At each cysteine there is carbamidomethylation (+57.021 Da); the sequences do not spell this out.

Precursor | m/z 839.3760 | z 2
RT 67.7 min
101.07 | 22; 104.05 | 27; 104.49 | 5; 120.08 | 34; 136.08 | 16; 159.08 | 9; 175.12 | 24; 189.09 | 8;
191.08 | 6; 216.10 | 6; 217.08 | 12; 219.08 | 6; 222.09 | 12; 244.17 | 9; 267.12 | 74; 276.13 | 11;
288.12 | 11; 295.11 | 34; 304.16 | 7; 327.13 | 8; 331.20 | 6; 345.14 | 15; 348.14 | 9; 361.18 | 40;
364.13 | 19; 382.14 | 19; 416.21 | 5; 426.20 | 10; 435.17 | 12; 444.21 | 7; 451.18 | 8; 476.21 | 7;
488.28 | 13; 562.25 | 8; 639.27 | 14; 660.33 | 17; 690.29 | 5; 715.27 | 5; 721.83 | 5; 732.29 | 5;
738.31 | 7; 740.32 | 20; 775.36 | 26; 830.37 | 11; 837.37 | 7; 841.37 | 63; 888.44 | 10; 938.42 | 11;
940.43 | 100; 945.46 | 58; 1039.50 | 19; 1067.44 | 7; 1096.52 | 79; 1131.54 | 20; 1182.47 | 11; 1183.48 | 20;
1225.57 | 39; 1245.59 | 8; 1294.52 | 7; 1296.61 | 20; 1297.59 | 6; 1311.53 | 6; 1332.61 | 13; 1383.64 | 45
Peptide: MYSAEGVVTTYDGER
Reliability: near certain, 99%
PTMs: none
Calculated monoisotopic mass: 1676.7352 Da
Share of listed intensity explained: 62%
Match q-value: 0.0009
Protein match: Protein disulfide-isomerase (Mp_3g15650, A0AAF6B162)
Location: 466-480
Organism: Marchantia polymorpha
Observed mass: 1676.737 Da
Termini: one end was not made by the enzyme
Matched peaks:
101.07 | 22 none; 104.05 | 27 imm(M); 104.49 | 5 none; 120.08 | 34 none; 136.08 | 16 imm(Y); 159.08 | 9 internal SA; 175.12 | 24 y1; 189.09 | 8 none;
191.08 | 6 none; 216.10 | 6 none; 217.08 | 12 none; 219.08 | 6 none; 222.09 | 12 none; 244.17 | 9 none; 267.12 | 74 a2; 276.13 | 11 none;
288.12 | 11 internal SAE; 295.11 | 34 b2; 304.16 | 7 y2; 327.13 | 8 none; 331.20 | 6 none; 345.14 | 15 internal SAEG; 348.14 | 9 none; 361.18 | 40 y3;
364.13 | 19 b3-H2O; 382.14 | 19 b3; 416.21 | 5 none; 426.20 | 10 none; 435.17 | 12 b4-H2O; 444.21 | 7 none; 451.18 | 8 internal YSAE; 476.21 | 7 y4;
488.28 | 13 none; 562.25 | 8 none; 639.27 | 14 y5; 660.33 | 17 none; 690.29 | 5 none; 715.27 | 5 none; 721.83 | 5 none; 732.29 | 5 none;
738.31 | 7 b7; 740.32 | 20 y6; 775.36 | 26 none; 830.37 | 11 precursor-H2O++; 837.37 | 7 none; 841.37 | 63 y7; 888.44 | 10 none; 938.42 | 11 none;
940.43 | 100 y8; 945.46 | 58 none; 1039.50 | 19 y9; 1067.44 | 7 none; 1096.52 | 79 y10; 1131.54 | 20 none; 1182.47 | 11 none; 1183.48 | 20 none;
1225.57 | 39 y11; 1245.59 | 8 none; 1294.52 | 7 none; 1296.61 | 20 y12; 1297.59 | 6 none; 1311.53 | 6 none; 1332.61 | 13 none; 1383.64 | 45 y13

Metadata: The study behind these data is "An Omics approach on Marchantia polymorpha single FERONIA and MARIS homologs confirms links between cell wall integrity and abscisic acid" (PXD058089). Sample origin: Marchantia polymorpha. Sample conditions: run type: fraction series; material: thallus with rhizoids; pooled conditions: Tak-1, Tak-2, Mpfer-1, Mpmri-1; extract: strong cation exchange fractionation; fraction: SCX fraction 5. The peptides come from proteins digested with trypsin. Peptides were fragmented with HCD and the spectra were recorded on Q Exactive Plus.